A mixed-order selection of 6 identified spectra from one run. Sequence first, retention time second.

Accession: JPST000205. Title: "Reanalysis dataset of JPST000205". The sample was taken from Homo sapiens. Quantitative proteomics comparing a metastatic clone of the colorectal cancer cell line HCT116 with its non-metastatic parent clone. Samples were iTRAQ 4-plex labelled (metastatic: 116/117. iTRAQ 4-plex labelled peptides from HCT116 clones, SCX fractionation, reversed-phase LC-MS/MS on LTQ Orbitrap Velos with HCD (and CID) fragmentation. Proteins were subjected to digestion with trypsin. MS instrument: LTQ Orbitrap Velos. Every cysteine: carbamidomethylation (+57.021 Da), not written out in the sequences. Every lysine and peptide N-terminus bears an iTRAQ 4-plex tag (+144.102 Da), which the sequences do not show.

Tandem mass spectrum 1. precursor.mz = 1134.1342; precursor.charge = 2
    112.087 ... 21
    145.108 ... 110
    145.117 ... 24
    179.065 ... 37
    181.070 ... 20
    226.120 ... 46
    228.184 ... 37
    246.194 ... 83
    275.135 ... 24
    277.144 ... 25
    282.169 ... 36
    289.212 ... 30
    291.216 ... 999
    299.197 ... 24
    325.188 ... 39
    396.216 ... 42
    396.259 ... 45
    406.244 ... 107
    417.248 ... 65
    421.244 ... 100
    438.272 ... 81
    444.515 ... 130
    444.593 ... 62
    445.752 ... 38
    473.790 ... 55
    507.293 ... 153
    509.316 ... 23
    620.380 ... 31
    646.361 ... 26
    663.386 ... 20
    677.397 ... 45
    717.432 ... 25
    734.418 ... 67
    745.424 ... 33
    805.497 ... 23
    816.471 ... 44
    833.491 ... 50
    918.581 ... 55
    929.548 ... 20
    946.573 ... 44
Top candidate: HRPQVAIICGSGLGGLTDK
Probability: 0.99
Identified fragments:
  291.22 y1
  406.24 y2
  507.29 y3
  620.38 y4
  677.40 y5
  734.42 y6
  282.17 b1
  438.27 b2
  663.39 b4
  833.49 b6
  946.57 b7
  421.24 b2-NH3
  646.36 b4-NH3
  745.42 b5-NH3
  816.47 b6-NH3
  929.55 b7-NH3
  805.50 a6
  918.58 a7
  226.12 int(PQ)
  325.19 int(PQV)
  509.32 int(PQVAI)
  112.09 R-NH3 immonium
  145.11 cleaved tag
Retention time: 61.0 min

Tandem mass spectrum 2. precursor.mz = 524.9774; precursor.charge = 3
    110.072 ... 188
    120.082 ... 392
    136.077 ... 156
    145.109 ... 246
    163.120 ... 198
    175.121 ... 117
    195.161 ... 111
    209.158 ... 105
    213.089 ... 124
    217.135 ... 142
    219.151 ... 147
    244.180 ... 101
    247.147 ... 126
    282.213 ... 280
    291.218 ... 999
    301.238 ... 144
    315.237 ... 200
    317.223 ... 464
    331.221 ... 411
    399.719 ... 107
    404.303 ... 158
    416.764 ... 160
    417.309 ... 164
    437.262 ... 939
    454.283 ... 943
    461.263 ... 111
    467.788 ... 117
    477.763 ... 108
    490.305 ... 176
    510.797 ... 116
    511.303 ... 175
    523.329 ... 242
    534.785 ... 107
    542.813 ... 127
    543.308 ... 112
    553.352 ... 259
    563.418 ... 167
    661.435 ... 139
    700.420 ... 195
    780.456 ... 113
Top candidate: KPFPDFVYK
Probability: 0.99
Identified fragments:
  291.22 y1
  454.28 y2
  553.35 y3
  700.42 y4
  417.31 b1
  209.16 b1 2+
  661.44 b3
  331.22 b3 2+
  437.26 b5 2+
  510.80 b6 2+
  399.72 y5-NH3 2+
  213.09 int(PD)
  219.15 int(FV-CO)
  247.15 int(FV)
  120.08 F immonium
  136.08 Y immonium
  145.11 cleaved tag
Retention time: 65.0 min

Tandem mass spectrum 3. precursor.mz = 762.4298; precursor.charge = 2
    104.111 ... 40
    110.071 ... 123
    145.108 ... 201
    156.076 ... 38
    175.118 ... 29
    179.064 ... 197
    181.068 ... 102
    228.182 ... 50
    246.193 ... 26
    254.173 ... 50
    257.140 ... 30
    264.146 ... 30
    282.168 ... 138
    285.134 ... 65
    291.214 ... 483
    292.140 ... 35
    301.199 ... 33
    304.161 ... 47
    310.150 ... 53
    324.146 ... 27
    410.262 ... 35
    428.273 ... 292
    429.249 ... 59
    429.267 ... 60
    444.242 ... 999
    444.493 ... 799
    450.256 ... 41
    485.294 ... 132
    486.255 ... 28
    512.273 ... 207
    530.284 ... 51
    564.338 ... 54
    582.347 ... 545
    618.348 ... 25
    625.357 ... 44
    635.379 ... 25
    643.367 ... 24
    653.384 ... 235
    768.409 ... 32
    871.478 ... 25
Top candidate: HFTILDAPGHK
Probability: 0.99
Identified fragments:
  291.21 y1
  428.27 y2
  485.29 y3
  582.35 y4
  653.38 y5
  768.41 y6
  282.17 b1
  530.28 b3
  643.37 b4
  871.48 b6
  410.26 y2-H2O
  564.34 y4-H2O
  512.27 b3-H2O
  625.36 b4-H2O
  254.17 a1
  292.14 int(PGH)
  110.07 H immonium
  145.11 cleaved tag
Retention time: 41.1 min

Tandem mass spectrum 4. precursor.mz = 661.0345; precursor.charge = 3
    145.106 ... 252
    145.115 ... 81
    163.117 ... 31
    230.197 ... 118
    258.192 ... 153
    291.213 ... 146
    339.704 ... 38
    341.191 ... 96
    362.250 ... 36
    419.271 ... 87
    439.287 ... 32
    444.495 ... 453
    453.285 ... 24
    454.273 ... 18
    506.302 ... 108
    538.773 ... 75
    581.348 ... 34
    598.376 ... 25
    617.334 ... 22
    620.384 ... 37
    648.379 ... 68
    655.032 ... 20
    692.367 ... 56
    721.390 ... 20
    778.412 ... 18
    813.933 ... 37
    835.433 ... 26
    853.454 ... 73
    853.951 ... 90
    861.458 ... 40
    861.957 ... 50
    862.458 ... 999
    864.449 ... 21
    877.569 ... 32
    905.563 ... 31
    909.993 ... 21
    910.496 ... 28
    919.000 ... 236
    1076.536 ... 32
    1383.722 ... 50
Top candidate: LPSRPPLPGSGGSQSGAK
Probability: 0.99
Identified fragments:
  291.21 y1
  362.25 y2
  419.27 y3
  506.30 y4
  721.39 y6
  778.41 y7
  835.43 y8
  1076.54 y11
  538.77 y11 2+
  1383.72 y14
  692.37 y14 2+
  813.93 y16 2+
  862.46 y17 2+
  258.19 b1
  598.38 b4
  905.56 b7
  453.29 b7 2+
  617.33 y5-NH3
  853.45 y17-H2O 2+
  853.95 y17-NH3 2+
  581.35 b4-NH3
  339.70 b5-NH3 2+
  230.20 a1
  877.57 a7
  655.03 parent-H2O 3+
  341.19 int(PSR)
  648.38 int(PSRPPL)
  145.11 cleaved tag
Retention time: 43.6 min

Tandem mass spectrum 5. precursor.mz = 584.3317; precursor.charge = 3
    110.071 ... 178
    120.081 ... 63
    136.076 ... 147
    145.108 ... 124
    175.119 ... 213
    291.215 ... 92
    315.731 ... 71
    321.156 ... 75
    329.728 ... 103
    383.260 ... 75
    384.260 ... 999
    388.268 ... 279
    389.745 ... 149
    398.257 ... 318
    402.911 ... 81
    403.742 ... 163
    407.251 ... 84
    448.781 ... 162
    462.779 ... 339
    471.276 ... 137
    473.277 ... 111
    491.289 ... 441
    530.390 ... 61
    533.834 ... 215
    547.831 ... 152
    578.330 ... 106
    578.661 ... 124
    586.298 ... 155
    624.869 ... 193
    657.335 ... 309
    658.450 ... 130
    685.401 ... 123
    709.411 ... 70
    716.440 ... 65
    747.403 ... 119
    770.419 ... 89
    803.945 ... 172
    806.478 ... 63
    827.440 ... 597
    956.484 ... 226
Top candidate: IKQHEGLATFYR
Probability: 0.99
Identified fragments:
  175.12 y1
  586.30 y4
  657.34 y5
  770.42 y6
  827.44 y7
  956.48 y8
  747.40 y11 2+
  530.39 b2
  658.45 b3
  329.73 b3 2+
  398.26 b4 2+
  462.78 b5 2+
  491.29 b6 2+
  547.83 b7 2+
  321.16 y2-NH3
  389.75 b4-NH3 2+
  624.87 b9-H2O 2+
  578.33 parent-H2O 3+
  578.66 parent-NH3 3+
  110.07 H immonium
  120.08 F immonium
  136.08 Y immonium
  145.11 cleaved tag
Retention time: 42.4 min

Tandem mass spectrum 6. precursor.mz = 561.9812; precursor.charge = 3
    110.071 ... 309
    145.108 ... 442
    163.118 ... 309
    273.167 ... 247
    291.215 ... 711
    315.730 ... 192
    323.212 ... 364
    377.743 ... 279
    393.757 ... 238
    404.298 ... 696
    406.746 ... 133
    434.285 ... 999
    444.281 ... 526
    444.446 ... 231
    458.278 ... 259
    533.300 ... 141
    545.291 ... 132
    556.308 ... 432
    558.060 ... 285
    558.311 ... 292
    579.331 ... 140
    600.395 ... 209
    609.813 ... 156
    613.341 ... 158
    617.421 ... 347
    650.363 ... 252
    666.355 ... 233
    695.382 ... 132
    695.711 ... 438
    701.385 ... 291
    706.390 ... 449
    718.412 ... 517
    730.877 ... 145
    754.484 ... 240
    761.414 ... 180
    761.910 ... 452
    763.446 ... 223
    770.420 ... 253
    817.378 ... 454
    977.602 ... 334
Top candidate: QSVENDIHGLRK
Probability: 0.98
Identified fragments:
  291.22 y1
  617.42 y4
  754.48 y5
  377.74 y5 2+
  434.29 y6 2+
  613.34 y9 2+
  706.39 y11 2+
  273.17 b1
  817.38 b6
  600.40 y4-NH3
  556.31 parent-NH3 3+
  110.07 H immonium
  145.11 cleaved tag
Retention time: 34.4 min